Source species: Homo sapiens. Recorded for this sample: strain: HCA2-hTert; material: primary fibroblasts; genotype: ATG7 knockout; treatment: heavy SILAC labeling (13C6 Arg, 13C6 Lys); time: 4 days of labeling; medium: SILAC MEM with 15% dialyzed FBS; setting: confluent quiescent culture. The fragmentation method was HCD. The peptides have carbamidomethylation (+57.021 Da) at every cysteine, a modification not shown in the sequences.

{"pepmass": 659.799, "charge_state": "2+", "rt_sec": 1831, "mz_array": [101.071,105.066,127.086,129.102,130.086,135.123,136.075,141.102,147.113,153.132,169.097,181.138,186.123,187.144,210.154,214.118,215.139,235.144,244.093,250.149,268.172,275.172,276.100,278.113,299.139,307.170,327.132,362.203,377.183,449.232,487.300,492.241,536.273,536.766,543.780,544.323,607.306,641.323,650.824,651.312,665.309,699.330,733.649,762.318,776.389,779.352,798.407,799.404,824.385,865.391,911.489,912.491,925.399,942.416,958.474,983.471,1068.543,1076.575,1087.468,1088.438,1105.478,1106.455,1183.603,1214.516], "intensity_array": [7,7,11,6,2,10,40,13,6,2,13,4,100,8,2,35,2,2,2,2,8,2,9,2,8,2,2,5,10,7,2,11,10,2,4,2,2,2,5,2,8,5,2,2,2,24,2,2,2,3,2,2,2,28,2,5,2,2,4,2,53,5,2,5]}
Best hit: NVYYNESSSQK 0.99
Modified residues: none
Theoretical neutral mass: 1317.5837 Da
Protein match: Tubulin beta-6 chain (TUBB6, Q9BUF5)
Taxon: Homo sapiens
Measured neutral mass: 1317.583 Da
Residues the ladder does not order: N1-V2, E6-S7
What each peak is:
147.11: y1
275.17: y2
362.20: y3
449.23: y4
665.31: y6
779.35: y7
942.42: y8
1105.48: y9
214.12: b2
377.18: b3
129.10: y1-H2O
130.09: y1-NH3
762.32: y7-NH3
1087.47: y9-H2O
186.12: a2
244.09: int(NE)
278.11: int(YN)
299.14: int(YY-CO)
327.13: int(YY)
101.07: immonium Q
136.08: immonium Y